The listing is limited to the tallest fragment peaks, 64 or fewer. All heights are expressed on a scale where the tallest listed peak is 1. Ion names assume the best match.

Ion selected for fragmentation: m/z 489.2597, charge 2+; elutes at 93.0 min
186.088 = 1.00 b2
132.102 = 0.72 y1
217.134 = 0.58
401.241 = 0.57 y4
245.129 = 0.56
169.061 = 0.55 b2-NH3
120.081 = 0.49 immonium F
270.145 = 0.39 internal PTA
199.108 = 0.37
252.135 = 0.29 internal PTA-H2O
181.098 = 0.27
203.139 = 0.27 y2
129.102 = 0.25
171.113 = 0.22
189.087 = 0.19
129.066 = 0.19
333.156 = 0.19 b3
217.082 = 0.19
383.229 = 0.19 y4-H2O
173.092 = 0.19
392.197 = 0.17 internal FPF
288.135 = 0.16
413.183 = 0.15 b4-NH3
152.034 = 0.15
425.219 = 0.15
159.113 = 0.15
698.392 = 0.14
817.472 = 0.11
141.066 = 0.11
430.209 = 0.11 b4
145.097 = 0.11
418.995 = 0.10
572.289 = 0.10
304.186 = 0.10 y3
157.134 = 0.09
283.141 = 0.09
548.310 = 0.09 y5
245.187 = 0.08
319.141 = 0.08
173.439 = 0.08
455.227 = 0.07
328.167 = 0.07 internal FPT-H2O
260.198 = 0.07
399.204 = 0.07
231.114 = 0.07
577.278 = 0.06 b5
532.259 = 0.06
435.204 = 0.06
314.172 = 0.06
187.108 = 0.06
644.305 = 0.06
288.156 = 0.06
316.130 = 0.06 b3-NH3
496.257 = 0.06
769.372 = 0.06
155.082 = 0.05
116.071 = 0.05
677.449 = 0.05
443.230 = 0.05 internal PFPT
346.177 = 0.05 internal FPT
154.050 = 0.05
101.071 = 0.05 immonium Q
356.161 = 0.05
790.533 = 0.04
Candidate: GQFPFPTAL
Estimated confidence: firm, 99%
PTMs: none | Precursor mass error: +3.1 ppm | Bond coverage: 7 of 8 | Protein: Protein MTSS 2 (MTSS2, Q765P7) | Position in protein: 691-699 | Taxon: Homo sapiens | Measured neutral mass: 976.505 Da | Order taken from the database: G1-Q2

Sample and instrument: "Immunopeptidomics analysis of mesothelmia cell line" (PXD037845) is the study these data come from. Sample source (organism): Homo sapiens. HLA class I immunopeptidome of a patient-derived epithelioid mesothelioma cell line, explored to find candidate tumor antigens (cancer testis antigens, endogenous retrovirus-derived and modified peptides) for vaccines. HLA-I peptides were immunoprecipitated from one cell line and fractionated into 10 pooled RP-HPLC fractions, each analysed by LC-MS/MS. No enzymatic digestion preceded the measurement of these peptides. Acquisition instrument: Orbitrap Fusion.